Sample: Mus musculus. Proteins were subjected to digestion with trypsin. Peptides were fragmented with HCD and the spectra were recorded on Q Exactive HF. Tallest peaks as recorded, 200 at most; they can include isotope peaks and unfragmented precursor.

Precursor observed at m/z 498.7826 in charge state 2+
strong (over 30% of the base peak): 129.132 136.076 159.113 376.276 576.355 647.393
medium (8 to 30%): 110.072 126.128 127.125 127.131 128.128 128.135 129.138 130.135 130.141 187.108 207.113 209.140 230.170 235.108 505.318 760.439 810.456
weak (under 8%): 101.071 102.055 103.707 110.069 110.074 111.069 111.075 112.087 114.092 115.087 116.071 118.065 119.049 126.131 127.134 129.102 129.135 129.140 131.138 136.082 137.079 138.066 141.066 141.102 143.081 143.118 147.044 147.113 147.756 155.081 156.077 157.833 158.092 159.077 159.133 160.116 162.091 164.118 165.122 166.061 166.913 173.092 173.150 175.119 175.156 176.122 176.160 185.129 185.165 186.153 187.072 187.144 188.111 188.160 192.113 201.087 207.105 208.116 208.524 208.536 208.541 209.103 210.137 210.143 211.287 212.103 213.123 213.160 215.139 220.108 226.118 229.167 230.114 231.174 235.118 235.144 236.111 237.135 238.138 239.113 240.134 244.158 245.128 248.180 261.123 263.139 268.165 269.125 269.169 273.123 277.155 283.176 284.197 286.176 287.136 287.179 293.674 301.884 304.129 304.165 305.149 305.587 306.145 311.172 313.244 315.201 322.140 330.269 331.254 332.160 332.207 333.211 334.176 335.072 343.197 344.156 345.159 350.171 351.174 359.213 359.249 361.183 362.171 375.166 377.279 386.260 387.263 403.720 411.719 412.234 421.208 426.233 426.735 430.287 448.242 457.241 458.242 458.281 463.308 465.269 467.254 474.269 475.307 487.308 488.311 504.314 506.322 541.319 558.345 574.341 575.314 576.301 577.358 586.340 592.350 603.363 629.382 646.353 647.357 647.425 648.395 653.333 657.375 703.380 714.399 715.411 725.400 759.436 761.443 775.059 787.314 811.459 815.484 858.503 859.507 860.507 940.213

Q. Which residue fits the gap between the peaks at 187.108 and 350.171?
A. A gap of 163.063 fits tyrosine (Y), residue mass 163.063.

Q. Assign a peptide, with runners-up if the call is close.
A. SVYAAEK(tmt)
Chance of being right: 98%

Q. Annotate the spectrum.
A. Imm-E = 102.055; int(AA-CO) = 115.087; reporter = 126.128; reporter = 126.131; reporter = 127.125; reporter = 127.131; reporter = 127.134; reporter = 128.128; reporter = 128.135; reporter = 129.132; reporter = 129.135; reporter = 129.138; reporter = 129.140; reporter = 130.135; reporter = 130.141; reporter = 131.138; Imm-Y = 136.076; Imm-Y 13C = 137.079; int(AA) = 143.081; a2 = 159.113; a2 13C = 160.116; int(AE-CO) = 173.092; b2 = 187.108; b2 13C = 188.111; int(AE) = 201.087; int(YA-CO) = 207.113; int(YA-CO) 13C = 208.116; cleaved tag = 230.170; cleaved tag 13C = 231.174; int(YA) = 235.108; int(VY-CO) = 235.144; int(YA) 13C = 236.111; int(VY) = 263.139; int(YAA) = 306.145; b3-H2O = 332.160; int(VYA) = 334.176; b3 = 350.171; b3 13C = 351.174; y1-NH3 = 359.249; y1 = 376.276; y1 13C = 377.279; b4 = 421.208; y2-H2O = 487.308; y2-H2O 13C = 488.311; y2 = 505.318; y2 13C = 506.322; y3-H2O = 558.345; y3 = 576.355; y3 13C = 577.358; y4-H2O = 629.382; y4 = 647.393; y4 13C = 648.395; y5 = 810.456; y5 13C = 811.459